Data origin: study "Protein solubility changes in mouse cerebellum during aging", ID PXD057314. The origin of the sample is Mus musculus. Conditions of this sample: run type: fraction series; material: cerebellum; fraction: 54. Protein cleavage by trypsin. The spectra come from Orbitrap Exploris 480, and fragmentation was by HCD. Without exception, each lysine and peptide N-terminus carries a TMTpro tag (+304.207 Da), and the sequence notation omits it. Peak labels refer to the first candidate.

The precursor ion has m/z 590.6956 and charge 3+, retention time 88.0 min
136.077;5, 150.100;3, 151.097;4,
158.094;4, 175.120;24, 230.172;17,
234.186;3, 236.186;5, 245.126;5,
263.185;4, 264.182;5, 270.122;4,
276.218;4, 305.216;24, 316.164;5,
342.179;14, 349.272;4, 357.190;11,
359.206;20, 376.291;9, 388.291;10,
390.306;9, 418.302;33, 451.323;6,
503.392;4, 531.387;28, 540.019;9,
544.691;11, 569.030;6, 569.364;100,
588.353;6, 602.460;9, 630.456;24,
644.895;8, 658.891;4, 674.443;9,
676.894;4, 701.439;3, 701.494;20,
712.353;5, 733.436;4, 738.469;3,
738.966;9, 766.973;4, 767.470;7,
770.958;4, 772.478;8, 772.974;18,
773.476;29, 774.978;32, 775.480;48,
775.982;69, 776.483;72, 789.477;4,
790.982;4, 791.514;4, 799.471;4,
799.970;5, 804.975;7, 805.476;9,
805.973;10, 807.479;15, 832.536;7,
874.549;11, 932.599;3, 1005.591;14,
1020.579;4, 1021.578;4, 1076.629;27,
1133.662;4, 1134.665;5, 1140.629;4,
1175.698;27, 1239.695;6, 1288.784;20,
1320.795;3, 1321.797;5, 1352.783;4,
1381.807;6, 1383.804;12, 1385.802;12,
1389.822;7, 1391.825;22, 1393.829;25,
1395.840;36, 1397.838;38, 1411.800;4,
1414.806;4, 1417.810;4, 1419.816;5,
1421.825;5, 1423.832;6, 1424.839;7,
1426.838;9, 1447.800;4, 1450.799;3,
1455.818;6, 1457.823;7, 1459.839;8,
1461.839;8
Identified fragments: 175.120 -> y1; 359.206 -> y3; 791.514 -> y4; 1140.629 -> y7; 1239.695 -> y8; 1352.783 -> y9; 676.894 -> y9^2; 418.302 -> b1; 531.387 -> b2; 630.456 -> b3; 701.494 -> b4; 832.536 -> b5; 158.094 -> y1-NH3; 245.126 -> y2-NH3; 342.179 -> y3-NH3; 874.549 -> y5-CH4SO; 1005.591 -> y6-CH4SO; 1076.629 -> y7-CH4SO; 1175.698 -> y8-CH4SO; 1288.784 -> y9-CH4SO; 644.895 -> y9-CH4SO^2; 789.477 -> b9-H2O^2; 390.306 -> a1; 503.392 -> a2; 602.460 -> a3; 569.364 -> precursor-CH4SO^3; 305.216 -> tag ion
Candidates, best first:
#1 LIVAMM(+15.99)KPSR	95%
Modified residues: oxidation on M6 | Calculated mass: 1769.0553 Da | Precursor error: +5.5 ppm | Matched intensity: 37% | Bonds covered: 8 of 9 | Protein match: Annexin A5 (Anxa5, P48036) | Location: 78-87 | Protein's organism: Mus musculus | Neutral mass: 1769.065 Da | Order not fixed by the main ion series: P8-S9